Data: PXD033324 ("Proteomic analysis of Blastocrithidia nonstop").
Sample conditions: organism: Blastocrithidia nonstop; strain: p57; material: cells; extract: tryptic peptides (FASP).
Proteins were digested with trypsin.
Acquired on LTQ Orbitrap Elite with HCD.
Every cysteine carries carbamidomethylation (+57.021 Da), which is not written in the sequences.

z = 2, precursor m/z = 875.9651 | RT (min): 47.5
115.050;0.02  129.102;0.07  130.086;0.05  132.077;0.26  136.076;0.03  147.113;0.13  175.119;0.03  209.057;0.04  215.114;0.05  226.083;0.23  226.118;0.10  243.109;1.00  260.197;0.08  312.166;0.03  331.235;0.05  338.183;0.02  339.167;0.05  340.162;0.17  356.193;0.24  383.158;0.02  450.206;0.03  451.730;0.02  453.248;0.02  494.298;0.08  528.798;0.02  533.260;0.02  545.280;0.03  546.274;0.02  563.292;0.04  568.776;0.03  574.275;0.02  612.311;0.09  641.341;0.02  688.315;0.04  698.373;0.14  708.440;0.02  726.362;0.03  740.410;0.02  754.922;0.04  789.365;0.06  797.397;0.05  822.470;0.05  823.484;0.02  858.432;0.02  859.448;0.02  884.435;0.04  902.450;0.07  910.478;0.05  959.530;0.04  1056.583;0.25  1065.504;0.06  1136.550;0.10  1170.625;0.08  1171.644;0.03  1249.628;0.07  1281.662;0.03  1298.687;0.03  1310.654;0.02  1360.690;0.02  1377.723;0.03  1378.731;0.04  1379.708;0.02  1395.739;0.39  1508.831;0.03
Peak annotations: 147.113 y1 +K, 260.197 y2 +I, 331.235 y3 +A, 494.298 y4 +Y, 822.470 y7 +NTI, 959.530 y8 +H, 1056.583 y9 +P, 528.798 y9²⁺, 1170.625 y10 +N, 1298.687 y11 +Q, 1395.739 y12 +P, 698.373 y12²⁺, 1508.831 y13 +L, 754.922 y13²⁺, 243.109 b2 +NQ, 356.193 b3 +L, 453.248 b4 +P, 129.102 y1-H2O, 130.086 y1-NH3, 1281.662 y11-NH3, 641.341 y11-NH3²⁺, 1377.723 y12-H2O, 226.083 b2-NH3, 338.183 b3-H2O, 339.167 b3-NH3, 563.292 b5-H2O, 215.114 a2, 226.118 internal PQ, 340.162 internal PQN, 574.275 internal PQNPH, 688.315 internal PQNPHN, 726.362 internal PHNTIY, 136.076 imm(Y), 1378.731 y12-H2O iso1
Top hit: NQLPQNPHNTIYAIK (99%)
Formula: C78H123N23O23 | Theoretical neutral mass: 1749.9162 Da | Precursor error: -0.3 ppm | Cleavages seen: 11 of 14 | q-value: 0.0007 | Order not shown by the fragments: N1-Q2, N9-I11